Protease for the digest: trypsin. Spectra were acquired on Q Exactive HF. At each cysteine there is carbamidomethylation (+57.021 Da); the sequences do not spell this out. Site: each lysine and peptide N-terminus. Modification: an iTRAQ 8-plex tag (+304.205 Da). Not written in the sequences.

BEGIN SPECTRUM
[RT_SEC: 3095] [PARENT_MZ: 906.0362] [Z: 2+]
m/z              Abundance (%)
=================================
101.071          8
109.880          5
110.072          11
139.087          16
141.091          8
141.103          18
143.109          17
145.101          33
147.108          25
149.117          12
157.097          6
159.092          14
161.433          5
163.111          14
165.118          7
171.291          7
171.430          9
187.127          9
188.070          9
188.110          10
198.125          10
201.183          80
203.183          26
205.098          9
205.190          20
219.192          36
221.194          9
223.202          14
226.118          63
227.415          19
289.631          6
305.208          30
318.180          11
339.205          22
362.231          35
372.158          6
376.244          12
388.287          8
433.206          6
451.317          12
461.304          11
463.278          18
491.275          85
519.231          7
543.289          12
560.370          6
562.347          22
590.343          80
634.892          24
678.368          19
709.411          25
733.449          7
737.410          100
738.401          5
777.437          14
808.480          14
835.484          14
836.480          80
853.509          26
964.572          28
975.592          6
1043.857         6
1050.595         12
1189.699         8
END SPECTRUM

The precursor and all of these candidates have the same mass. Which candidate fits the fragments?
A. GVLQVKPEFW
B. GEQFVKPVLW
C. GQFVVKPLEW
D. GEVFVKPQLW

(D)
The counts of b and y ions that match are 3 for A, 4 for B, 3 for C and 10 for D.

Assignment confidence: secure
What each peak is: imm. Q = 101.071, imm. W = 159.092, y(1) = 205.098, y(2) = 318.180, b(1) = 362.231, a(2) = 463.278, b(2) = 491.275, y(4) = 543.289, a(3) = 562.347, b(3) = 590.343, b(6) 2+ = 634.892, b(4) = 737.410, a(5) = 808.480, b(5) = 836.480, y(5) = 975.592